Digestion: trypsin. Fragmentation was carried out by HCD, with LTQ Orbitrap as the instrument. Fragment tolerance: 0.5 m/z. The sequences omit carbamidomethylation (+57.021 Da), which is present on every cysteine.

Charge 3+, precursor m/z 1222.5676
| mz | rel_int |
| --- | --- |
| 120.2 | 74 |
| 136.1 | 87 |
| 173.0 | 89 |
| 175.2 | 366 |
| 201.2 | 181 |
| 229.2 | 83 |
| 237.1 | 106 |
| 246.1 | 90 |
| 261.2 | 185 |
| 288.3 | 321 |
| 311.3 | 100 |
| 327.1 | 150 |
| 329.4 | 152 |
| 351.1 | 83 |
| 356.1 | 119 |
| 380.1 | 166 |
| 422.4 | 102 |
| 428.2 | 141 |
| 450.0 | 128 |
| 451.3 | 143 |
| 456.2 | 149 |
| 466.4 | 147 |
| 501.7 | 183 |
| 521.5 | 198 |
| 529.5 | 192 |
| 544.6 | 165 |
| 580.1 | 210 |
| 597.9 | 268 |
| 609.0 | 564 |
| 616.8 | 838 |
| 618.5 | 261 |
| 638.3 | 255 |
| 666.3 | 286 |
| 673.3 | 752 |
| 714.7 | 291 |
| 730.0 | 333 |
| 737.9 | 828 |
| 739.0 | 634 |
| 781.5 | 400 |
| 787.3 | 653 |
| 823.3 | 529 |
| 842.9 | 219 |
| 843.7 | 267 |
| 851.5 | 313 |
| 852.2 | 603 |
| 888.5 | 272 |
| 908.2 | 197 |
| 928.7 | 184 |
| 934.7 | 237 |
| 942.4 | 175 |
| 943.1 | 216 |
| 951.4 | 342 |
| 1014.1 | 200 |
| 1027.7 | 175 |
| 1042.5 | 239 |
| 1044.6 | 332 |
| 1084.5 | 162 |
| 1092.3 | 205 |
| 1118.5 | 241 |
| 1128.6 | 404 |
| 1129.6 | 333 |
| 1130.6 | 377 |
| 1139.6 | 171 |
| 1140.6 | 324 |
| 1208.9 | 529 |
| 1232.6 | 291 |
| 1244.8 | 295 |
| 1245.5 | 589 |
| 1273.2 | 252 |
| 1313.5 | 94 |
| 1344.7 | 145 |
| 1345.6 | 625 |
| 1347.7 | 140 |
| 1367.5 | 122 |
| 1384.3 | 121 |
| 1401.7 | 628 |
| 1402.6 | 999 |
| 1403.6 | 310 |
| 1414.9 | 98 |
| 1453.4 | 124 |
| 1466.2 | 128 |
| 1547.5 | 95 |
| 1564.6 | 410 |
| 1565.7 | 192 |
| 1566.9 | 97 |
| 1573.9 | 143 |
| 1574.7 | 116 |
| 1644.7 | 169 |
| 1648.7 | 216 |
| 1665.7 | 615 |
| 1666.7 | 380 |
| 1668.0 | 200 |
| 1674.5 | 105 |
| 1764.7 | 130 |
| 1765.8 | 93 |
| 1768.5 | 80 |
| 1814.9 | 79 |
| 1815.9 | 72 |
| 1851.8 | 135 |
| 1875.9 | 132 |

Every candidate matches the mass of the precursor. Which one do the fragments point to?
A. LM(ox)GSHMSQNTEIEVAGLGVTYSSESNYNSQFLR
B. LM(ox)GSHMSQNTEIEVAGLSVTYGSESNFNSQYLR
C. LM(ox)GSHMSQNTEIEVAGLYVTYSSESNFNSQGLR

The peptide is LM(ox)GSHMSQNTEIEVAGLSVTYGSESNFNSQYLR (B).

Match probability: 0.85
Next best: LMGSHM(ox)SQNTEIEVAGLSVTYGSESNFNSQYLR (0.15)
Peak labels for the first candidate:
175.2: y1
288.3: y2
451.3: y3
666.3: y5
521.5: y8(2+)
1128.6: y9
1344.7: y11
1401.7: y12
1564.6: y13
1665.7: y14
1851.8: y16
261.2: b2
673.3: b6
888.5: b8
501.7: b9(2+)
1232.6: b11
616.8: b11(2+)
1345.6: b12
737.9: b13(2+)
787.3: b14(2+)
1644.7: b15
823.3: b15(2+)
851.5: b16(2+)
1814.9: b17
908.2: b17(2+)
951.4: b18(2+)
1313.5: b25(2+)
1273.2: y23-18(2+)
120.2: imm. F
136.1: imm. Y
1129.6: y9 M+1
1565.7: y13 M+1
1666.7: y14 M+1
1815.9: b17 M+1